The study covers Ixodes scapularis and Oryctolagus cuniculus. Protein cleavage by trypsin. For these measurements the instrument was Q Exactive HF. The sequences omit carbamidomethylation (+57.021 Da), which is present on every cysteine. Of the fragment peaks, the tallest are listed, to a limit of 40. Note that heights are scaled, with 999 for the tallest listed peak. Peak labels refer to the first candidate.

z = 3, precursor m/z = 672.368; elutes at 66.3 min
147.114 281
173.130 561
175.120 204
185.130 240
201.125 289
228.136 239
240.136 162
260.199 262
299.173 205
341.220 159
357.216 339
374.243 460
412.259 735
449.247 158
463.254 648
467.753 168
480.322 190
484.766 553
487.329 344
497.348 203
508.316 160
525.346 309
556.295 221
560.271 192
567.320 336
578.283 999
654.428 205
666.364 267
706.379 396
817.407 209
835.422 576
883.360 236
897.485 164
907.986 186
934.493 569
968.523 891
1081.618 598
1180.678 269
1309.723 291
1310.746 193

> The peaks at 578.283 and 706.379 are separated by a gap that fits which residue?
The interval measures 128.096 and matches lysine (K), residue mass 128.095.

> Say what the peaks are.
147.114 y1, 173.130 a2, 185.130 internal AL, 201.125 b2, 299.173 internal NAL, 357.216 internal VEK, 449.247 b8++, 463.254 y5, 467.753 y9++, 484.766 b9++, 560.271 y6-H2O, 567.320 y16+++, 578.283 y6, 666.364 parent-H2O+++, 706.379 y7, 817.407 y8-H2O, 835.422 y8, 897.485 b8, 907.986 y17++, 934.493 y9, 968.523 b9, 1081.618 b10, 1180.678 b11, 1309.723 b12

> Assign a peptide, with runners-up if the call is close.
SLDLRPTNALVEKN[Deamidated]GGTTK - 0.98